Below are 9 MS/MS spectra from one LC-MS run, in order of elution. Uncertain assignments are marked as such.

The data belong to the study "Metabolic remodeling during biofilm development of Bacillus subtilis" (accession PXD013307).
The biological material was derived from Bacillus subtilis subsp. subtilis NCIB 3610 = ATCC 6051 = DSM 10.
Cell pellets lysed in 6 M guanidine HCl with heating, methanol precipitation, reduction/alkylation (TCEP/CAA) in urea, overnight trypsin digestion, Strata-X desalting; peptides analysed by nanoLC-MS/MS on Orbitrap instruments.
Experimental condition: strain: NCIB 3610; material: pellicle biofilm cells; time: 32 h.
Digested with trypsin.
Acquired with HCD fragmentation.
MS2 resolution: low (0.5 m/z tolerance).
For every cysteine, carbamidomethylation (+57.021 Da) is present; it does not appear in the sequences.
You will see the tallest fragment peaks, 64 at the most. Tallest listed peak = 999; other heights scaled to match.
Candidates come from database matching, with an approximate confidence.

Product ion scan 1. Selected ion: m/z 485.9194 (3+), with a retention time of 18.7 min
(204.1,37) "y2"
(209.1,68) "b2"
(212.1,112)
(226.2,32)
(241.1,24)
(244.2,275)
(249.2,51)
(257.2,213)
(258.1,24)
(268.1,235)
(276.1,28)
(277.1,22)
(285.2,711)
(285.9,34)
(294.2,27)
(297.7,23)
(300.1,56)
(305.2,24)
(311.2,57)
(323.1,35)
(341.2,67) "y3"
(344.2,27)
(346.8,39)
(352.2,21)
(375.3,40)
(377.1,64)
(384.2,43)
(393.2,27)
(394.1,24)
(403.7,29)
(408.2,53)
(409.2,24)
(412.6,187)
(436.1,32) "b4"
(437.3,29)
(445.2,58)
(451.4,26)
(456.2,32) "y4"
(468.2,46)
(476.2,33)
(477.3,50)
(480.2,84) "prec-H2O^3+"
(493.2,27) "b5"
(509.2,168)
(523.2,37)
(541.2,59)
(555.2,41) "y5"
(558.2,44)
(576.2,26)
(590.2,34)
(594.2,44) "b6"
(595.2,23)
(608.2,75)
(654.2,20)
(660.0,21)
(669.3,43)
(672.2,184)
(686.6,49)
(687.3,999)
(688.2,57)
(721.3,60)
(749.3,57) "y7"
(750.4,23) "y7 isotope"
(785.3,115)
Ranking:
* HANIGTIGHVDHGK, good, 90%
Modified residues: none | Share of listed intensity explained: 10% | Precursor neutral mass: 1454.736 Da | Peptide ends: one end was not made by the enzyme

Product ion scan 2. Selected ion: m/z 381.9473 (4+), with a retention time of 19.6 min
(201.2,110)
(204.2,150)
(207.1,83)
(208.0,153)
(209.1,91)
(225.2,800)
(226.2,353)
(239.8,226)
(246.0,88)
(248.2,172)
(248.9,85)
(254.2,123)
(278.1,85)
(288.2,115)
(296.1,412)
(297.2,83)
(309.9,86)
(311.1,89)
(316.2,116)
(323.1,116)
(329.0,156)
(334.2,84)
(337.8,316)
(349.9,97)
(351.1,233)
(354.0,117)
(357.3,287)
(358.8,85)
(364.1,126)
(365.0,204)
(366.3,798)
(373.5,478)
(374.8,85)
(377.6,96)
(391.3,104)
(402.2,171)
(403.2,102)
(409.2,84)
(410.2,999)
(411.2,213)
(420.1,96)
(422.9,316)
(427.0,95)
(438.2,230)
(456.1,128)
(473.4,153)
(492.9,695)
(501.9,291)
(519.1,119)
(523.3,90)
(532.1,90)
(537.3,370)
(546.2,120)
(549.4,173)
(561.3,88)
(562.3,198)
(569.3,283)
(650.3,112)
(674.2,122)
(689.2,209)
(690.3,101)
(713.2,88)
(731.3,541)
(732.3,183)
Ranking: unknown
Precursor neutral mass: 1523.760 Da

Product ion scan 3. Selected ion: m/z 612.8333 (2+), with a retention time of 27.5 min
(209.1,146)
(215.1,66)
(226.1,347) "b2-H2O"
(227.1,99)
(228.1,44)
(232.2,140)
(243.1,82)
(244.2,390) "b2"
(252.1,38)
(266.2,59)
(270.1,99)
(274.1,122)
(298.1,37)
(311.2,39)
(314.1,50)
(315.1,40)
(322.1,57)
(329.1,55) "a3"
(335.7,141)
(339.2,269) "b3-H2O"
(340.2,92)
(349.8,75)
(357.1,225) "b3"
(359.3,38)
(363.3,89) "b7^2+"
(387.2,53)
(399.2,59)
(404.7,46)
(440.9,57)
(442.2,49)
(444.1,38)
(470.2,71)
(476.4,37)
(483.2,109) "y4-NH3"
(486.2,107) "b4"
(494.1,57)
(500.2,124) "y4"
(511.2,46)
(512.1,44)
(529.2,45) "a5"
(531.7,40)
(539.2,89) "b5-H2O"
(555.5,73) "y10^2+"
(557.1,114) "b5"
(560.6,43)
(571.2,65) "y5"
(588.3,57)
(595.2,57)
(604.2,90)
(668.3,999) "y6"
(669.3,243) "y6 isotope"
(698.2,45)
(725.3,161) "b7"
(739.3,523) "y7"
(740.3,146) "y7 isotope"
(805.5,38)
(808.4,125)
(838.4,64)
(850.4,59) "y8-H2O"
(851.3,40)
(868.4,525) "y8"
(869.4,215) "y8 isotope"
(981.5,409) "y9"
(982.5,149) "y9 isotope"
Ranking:
* N(+0.98)KLEAPAPIDR, good, 95%
Modified residues: deamidation on N1 | Share of listed intensity explained: 68% | Precursor neutral mass: 1223.652 Da

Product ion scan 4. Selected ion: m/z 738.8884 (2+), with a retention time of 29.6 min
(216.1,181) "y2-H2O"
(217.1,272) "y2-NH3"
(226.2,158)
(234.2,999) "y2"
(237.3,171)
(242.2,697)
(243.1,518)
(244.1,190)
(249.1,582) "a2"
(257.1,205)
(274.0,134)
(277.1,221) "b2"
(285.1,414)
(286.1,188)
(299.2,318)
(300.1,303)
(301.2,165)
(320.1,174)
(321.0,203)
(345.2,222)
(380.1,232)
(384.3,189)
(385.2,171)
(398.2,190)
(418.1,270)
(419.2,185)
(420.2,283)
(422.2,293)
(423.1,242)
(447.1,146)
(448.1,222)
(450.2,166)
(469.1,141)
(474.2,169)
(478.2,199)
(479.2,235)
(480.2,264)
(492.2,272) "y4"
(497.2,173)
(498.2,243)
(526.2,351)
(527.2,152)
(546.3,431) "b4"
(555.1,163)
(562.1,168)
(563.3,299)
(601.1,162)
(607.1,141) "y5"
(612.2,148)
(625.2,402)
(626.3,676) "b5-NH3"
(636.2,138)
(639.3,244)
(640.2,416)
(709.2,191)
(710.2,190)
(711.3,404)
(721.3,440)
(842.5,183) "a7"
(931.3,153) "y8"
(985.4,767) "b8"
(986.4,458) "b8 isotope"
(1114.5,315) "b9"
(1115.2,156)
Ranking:
* YIIRPNIDEESK, firm, 99%
Modified residues: none | Share of listed intensity explained: 32% | Precursor neutral mass: 1475.762 Da | Peptide ends: one end was not made by the enzyme

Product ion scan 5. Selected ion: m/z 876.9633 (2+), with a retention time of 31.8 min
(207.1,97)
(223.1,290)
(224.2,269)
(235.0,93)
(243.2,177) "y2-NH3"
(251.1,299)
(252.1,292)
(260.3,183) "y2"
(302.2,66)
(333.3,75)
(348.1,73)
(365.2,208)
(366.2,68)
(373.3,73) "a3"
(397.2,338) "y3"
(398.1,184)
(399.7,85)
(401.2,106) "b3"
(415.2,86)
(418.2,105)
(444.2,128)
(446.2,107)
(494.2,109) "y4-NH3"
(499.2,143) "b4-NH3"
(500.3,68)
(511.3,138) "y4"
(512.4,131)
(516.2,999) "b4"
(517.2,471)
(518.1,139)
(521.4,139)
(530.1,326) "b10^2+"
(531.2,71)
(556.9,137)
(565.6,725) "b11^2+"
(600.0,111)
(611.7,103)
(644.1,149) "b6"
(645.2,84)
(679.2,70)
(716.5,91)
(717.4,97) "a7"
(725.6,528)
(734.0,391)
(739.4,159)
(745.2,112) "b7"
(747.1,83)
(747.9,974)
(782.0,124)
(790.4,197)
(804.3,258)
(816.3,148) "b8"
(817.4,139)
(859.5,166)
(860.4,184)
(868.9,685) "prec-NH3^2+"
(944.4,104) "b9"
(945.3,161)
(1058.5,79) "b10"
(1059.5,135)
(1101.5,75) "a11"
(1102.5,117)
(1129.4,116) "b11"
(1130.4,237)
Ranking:
* RMIDGATAQNALNHIK, firm, 99%
Modified residues: none | Share of listed intensity explained: 38% | Precursor neutral mass: 1751.912 Da | Peptide ends: one end was not made by the enzyme

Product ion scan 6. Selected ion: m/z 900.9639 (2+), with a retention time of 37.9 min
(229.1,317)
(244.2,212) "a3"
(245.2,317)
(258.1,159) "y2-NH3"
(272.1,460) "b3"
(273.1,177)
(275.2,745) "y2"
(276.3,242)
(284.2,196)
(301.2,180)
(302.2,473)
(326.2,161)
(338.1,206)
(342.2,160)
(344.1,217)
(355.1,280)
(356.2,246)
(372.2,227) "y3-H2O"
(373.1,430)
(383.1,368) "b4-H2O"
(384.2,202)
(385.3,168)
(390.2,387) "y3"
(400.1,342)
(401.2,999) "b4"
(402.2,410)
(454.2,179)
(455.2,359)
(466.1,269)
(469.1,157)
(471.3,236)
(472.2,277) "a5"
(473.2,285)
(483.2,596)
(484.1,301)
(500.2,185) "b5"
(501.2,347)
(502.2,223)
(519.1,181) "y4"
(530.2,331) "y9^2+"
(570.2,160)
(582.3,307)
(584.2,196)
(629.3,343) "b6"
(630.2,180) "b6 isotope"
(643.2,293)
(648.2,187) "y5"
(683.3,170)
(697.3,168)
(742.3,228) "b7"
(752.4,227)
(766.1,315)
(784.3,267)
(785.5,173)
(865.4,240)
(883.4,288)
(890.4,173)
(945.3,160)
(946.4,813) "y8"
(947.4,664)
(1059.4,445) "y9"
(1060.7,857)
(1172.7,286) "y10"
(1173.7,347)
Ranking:
* VGDEVEIIGLQEEN(+0.98)KK, speculative, 35%
Precursor neutral mass: 1799.913 Da

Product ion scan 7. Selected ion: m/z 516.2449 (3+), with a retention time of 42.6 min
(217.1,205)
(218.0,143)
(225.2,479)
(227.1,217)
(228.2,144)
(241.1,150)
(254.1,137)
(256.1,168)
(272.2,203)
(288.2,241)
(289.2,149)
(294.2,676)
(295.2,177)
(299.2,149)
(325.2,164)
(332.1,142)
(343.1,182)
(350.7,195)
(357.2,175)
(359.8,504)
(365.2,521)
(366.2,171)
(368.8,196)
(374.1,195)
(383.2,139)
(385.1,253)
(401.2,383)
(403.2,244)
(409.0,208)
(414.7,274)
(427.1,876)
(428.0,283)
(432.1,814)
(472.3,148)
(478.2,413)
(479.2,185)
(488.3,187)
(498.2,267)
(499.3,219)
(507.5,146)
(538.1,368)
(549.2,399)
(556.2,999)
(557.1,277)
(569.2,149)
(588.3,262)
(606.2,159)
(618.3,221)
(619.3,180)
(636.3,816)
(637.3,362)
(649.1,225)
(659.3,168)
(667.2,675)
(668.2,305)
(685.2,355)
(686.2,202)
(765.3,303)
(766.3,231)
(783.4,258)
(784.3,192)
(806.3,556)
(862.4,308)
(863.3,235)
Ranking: unknown
Precursor neutral mass: 1545.713 Da

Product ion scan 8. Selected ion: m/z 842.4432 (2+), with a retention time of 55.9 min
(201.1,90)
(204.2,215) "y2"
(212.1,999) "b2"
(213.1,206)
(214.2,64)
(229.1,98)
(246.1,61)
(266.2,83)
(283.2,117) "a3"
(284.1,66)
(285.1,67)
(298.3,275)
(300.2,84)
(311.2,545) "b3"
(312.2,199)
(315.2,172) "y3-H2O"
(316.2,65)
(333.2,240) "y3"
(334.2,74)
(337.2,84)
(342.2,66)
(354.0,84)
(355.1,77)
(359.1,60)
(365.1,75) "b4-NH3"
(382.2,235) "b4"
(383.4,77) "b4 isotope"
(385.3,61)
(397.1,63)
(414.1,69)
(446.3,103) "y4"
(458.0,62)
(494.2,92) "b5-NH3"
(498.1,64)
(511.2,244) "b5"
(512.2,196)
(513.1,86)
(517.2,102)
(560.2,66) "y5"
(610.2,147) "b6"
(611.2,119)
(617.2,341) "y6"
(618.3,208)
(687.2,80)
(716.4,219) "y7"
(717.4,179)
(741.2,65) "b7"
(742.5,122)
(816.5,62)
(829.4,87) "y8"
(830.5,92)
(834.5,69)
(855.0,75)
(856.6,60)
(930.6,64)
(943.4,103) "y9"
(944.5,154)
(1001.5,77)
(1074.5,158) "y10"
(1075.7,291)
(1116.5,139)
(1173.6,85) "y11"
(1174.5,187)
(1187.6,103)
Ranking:
* PNVAEVMNIVGNIEGK, firm, 99%
Modified residues: none | Share of listed intensity explained: 49% | Precursor neutral mass: 1682.872 Da

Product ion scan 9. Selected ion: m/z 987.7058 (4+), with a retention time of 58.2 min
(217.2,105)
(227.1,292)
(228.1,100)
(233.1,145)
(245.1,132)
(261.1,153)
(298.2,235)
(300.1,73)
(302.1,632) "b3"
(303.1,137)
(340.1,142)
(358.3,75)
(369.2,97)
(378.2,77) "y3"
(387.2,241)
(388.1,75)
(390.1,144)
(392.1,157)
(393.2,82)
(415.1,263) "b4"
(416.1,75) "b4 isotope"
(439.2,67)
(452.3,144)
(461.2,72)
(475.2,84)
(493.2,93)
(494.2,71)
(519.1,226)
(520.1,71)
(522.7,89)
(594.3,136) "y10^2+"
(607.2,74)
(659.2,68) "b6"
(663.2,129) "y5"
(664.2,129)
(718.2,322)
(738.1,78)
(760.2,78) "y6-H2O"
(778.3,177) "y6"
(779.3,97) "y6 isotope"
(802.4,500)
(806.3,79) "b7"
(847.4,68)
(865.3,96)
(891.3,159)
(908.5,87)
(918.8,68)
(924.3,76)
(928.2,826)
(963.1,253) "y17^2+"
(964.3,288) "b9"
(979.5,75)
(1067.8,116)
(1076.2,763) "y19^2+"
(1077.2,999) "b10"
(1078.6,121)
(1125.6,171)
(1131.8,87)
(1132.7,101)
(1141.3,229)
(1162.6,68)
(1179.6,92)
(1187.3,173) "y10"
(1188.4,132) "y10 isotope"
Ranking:
* N(+0.98)GEIPFFTGIDSPYEEPEAPELVLDSGQHDREACK, good, 85%
Modified residues: deamidation on N1 | Share of listed intensity explained: 39% | Precursor neutral mass: 3946.794 Da